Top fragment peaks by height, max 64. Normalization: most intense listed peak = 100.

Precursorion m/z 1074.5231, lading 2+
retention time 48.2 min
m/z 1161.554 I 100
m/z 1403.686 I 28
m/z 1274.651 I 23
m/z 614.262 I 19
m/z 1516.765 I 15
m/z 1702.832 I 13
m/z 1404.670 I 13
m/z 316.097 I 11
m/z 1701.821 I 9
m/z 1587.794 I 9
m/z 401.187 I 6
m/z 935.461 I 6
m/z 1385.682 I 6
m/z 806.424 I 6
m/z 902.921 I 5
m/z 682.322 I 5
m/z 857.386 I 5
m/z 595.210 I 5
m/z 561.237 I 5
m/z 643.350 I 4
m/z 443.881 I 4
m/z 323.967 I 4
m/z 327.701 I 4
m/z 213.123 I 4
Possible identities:
1) EM(ox)GLNALEIPEEYGGPGLSR, 90%
Modifications: oxidation on M2; Molecular formula: C92H146N24O33S; Taxon: Pseudoramibacter alactolyticus; Precursor neutral mass: 2147.032 Da
Fragment matches: y11 = 1161.554 | y13 = 1403.686 | y12 = 1274.651 | b6-H2O = 614.262 | y14 = 1516.765 | y16 iso1 = 1702.832 | b3-H2O = 316.097 | y16 = 1701.821 | y15 = 1587.794 | y9 = 935.461 | y13-H2O = 1385.682 | y8 = 806.424 | b8-NH3 = 857.386 | b5 = 561.237 | y7 = 643.350

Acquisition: The study covers Anaerostipes caccae and Pseudoramibacter alactolyticus. Conditions of this sample: material: cells; time: mid-exponential phase. The proteins had been digested by trypsin. Spectra were acquired by HCD fragmentation; the instrument was Q Exactive.